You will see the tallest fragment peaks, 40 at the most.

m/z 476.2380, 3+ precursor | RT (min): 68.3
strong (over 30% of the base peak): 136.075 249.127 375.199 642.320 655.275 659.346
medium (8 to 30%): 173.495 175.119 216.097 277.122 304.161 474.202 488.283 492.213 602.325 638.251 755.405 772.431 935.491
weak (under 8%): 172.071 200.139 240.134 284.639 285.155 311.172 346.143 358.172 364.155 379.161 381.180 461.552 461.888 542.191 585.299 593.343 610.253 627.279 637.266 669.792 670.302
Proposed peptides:
1. M(diox)LSQYLGNIAER: 90%
Modifications: dioxidation on M1; Calculated mass: 1425.6922 Da; Error: -0.0 ppm; Bonds covered: 10 of 11; Order not fixed by the main ion series: M1-L2
Annotation: 136.075 [immonium Y]; 172.071 [GN internal]; 175.119 [y1]; 216.097 [SQ internal]; 249.127 [a2]; 277.122 [b2]; 285.155 [LGN internal]; 304.161 [y2]; 346.143 [b3-H2O]; 358.172 [y3-NH3]; 364.155 [b3]; 375.199 [y3]; 379.161 [SQY internal]; 474.202 [b4-H2O]; 488.283 [y4]; 492.213 [b4]; 585.299 [y5-NH3]; 602.325 [y5]; 627.279 [a5]; 637.266 [b5-H2O]; 638.251 [b5-NH3]; 642.320 [y6-NH3]; 655.275 [b5]; 659.346 [y6]; 755.405 [y7-NH3]; 772.431 [y7]; 935.491 [y8]

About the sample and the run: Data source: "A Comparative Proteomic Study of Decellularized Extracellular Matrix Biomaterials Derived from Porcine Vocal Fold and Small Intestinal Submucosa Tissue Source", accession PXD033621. organism=Sus scrofa. The sample: material: small intestinal submucosa; treatment: decellularized (commercial). enzyme=trypsin. The instrument was Orbitrap Fusion.